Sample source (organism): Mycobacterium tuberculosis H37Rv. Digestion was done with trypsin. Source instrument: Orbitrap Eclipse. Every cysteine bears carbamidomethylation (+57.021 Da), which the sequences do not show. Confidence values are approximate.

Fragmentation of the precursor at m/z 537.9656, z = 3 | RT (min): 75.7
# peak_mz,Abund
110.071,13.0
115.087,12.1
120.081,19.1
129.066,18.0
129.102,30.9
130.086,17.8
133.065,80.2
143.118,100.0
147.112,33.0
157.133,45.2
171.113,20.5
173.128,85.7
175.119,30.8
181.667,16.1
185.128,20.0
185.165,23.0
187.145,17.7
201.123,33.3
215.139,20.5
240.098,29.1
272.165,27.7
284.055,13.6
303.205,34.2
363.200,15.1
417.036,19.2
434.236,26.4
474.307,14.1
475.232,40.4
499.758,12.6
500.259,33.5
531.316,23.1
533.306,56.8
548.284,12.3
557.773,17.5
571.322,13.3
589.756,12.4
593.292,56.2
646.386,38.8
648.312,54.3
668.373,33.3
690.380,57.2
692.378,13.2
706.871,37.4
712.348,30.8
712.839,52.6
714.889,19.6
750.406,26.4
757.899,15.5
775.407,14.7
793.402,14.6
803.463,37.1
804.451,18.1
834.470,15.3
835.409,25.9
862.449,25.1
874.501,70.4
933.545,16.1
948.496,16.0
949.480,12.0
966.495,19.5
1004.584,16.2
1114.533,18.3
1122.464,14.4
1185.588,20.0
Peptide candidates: {"LAGTQHASSIIVATSR": 0.99}
Modified residues: none
Formula: C68H118N22O23
Calculated monoisotopic mass: 1610.8740 Da
Bond coverage: 9 of 15
Residues the ladder does not order: L1-A2, G3-Q5, S8-I10, T14-S15
Matched peaks: immonium H = 110.071, a2 = 157.133, y1 = 175.119, b2 = 185.128, y3 = 363.200, y4 = 434.236, y5 = 533.306, y11 2+ = 571.322, y6 = 646.386, b9-H2O = 835.409, y9 = 933.545, b10-H2O = 948.496, b10-NH3 = 949.480, b10 = 966.495, y10 = 1004.584